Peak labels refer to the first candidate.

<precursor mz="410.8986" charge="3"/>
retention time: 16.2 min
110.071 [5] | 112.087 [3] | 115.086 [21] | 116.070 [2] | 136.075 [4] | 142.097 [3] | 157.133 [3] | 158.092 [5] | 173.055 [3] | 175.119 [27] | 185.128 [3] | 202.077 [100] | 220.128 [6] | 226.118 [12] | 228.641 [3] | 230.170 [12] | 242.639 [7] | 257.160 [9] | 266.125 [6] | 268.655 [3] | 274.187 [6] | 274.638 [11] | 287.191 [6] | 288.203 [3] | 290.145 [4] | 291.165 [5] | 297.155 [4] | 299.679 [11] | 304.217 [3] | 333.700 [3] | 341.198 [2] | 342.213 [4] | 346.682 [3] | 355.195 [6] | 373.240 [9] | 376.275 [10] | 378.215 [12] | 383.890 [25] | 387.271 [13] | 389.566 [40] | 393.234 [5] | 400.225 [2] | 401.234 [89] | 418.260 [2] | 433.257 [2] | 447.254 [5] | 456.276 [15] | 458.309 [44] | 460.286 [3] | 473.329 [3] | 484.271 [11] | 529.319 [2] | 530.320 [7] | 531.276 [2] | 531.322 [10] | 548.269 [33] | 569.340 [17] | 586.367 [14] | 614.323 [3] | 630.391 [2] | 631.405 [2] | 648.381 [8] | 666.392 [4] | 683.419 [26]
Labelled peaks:
175.119 → y1+ +R
274.187 → y2+ +V
387.271 → y3+ +I
458.309 → y4+ +A
586.367 → y5+ +Q
683.419 → y6+ +P
342.213 → y6++
287.191 → b1+ +[+229.1629]-G
401.234 → b2+ +N
548.269 → b3+ +M[+15.9949]
158.092 → y1-NH3+
257.160 → y2-NH3+
569.340 → y5-NH3+
666.392 → y6-NH3+
333.700 → y6-NH3++
484.271 → b3-CH4SO+
373.240 → a2+
389.566 → precursor-CH4SO+++
157.133 → AI-CO internal
185.128 → AI internal
226.118 → PQ internal
297.155 → PQA internal
112.087 → imm. R-NH3
230.170 → cleaved tag
Peptide: [+229.1629]-GNM[+15.9949]PQAIVR 99%
Mods: a TMT 6/10/11-plex tag on the N-terminus and oxidation on M3 | Chemical formula: C49[13C]4H92N15[15N]O15S | Calculated mass: 1229.6753 Da | Mass error: -1.1 ppm | Share of listed intensity explained: 54% | Precursor neutral mass: 1229.674 Da

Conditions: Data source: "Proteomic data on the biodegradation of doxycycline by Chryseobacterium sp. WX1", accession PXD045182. Organism(s): Chryseobacterium sp. P567. Recorded for this sample: strain: WX1; material: cells; time: 24 h; medium: doxycycline degradation medium. Proteolytic enzyme: trypsin. The mass spectrometer used was Orbitrap Exploris 480, with HCD as the fragmentation method.